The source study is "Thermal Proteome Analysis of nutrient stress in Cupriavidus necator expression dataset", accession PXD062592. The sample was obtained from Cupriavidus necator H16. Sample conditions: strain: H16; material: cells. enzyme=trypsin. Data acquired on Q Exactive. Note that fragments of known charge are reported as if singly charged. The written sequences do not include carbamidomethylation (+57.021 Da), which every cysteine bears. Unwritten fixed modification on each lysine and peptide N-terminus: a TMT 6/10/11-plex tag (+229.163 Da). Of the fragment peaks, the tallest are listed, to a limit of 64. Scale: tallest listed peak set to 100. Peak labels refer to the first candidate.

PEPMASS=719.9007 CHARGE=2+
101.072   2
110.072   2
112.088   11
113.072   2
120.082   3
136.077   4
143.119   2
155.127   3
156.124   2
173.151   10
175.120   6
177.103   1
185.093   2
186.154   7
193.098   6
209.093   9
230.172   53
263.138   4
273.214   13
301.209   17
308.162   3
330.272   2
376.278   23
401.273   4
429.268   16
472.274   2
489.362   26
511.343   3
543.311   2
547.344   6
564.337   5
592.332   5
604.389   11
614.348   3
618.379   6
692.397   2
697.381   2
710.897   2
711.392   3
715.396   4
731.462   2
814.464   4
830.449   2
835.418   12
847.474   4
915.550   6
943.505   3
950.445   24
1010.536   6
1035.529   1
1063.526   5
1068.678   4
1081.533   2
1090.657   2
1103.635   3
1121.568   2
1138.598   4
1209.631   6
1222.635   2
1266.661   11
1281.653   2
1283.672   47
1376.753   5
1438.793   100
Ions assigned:
mz,ion
1438.793,p
230.172,intact tag
489.362,y2
950.445,b6
376.278,y1
301.209,b1
429.268,b2
273.214,a1
835.418,b5
604.389,y3
1010.536,y6
592.332,b3
1063.526,b7
564.337,a3
847.474,y5
1138.598,y7
136.077,immonium Y
401.273,a2
711.392,p-NH3++
101.072,immonium Q
1121.568,y7-NH3
710.897,p-H2O++
830.449,y5-NH3
1035.529,a7
Potential peptides:
#1 AQYQDDIK	0.99
PTMs: only the fixed ones
Calculated mass: 1437.7869 Da
Intensity explained: 63%
Bonds covered: 6 of 7
From protein: Isocitrate lyase (iclA, Q0K9L3)
Species: Cupriavidus necator
Precursor neutral mass: 1437.787 Da
Order not fixed by the main ion series: Q4-D5